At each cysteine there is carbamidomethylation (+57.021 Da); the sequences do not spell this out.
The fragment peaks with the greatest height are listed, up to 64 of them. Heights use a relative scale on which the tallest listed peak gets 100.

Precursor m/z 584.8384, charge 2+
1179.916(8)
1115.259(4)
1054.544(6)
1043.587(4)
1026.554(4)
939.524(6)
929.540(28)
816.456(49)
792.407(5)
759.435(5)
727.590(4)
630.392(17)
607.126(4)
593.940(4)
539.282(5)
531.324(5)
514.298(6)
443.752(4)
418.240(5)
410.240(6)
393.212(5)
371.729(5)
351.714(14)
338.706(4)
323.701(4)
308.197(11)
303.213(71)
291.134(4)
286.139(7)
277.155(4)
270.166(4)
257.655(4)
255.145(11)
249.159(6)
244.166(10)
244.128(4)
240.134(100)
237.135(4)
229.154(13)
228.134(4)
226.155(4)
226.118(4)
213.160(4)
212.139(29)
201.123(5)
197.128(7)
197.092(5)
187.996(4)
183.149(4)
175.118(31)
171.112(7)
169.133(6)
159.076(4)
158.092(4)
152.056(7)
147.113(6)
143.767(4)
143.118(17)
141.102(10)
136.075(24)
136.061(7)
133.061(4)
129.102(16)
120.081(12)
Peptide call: (+26)-VNIGEVLDKR (fairly confident, 90%)
Calculated monoisotopic mass: 1167.6612 Da | Mass error: +0.9 ppm | Bond coverage: 9 of 9 | Taxon: Homo sapiens
Peak assignments: 143.118 int(IG-CO), 158.092 y1-NH3, 171.112 int(IG), 175.118 y1, 212.139 a2, 213.160 int(VL), 228.134 int(NI), 240.134 b2, 244.128 int(DK), 286.139 int(GEV), 303.213 y2, 393.212 b4-NH3, 410.240 b4, 418.240 y3, 514.298 y4-NH3, 531.324 y4, 539.282 b5, 630.392 y5, 759.435 y6, 816.456 y7, 929.540 y8, 1026.554 y9-NH3, 1043.587 y9

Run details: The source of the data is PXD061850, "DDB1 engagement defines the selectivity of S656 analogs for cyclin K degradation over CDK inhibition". organism=Homo sapiens. The sample: strain: OCI-AML5; material: cells. Enzyme: trypsin. The measurements used Q Exactive HF as the mass spectrometer and HCD for fragmentation.